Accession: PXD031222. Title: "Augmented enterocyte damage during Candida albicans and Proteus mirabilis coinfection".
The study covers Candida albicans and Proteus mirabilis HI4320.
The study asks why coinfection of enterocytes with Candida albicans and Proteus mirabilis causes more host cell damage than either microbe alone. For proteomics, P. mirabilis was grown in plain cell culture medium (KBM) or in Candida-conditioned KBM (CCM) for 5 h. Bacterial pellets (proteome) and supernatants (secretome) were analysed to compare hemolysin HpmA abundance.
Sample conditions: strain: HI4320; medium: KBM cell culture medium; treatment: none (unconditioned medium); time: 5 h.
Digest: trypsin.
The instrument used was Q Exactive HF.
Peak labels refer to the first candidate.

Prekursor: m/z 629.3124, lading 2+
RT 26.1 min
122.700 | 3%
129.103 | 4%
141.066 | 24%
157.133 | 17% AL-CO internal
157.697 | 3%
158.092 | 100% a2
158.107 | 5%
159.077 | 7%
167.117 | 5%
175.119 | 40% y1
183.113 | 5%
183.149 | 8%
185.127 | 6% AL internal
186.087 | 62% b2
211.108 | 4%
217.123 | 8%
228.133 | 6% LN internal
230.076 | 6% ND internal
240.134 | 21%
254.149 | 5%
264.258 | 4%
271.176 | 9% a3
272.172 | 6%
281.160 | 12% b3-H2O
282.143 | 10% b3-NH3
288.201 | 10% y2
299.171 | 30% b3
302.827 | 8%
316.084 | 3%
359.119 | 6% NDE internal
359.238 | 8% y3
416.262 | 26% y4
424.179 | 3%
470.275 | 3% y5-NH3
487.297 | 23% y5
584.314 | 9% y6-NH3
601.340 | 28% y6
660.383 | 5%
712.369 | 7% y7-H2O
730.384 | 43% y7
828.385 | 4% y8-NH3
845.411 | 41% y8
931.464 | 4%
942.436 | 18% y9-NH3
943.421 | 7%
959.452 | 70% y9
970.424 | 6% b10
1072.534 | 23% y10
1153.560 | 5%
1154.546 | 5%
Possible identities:
#1 NALNDENAGAIR, 0.99
Chemical formula: C50H84N18O20
Theoretical neutral mass: 1256.6109 Da
Precursor error: -0.5 ppm
Matched intensity: 81%
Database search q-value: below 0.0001
Protein: Ancillary SecYEG translocon subunit (PMI1843, B4EZT1)
Neutral mass: 1256.610 Da
Order not fixed by the main ion series: N1-A2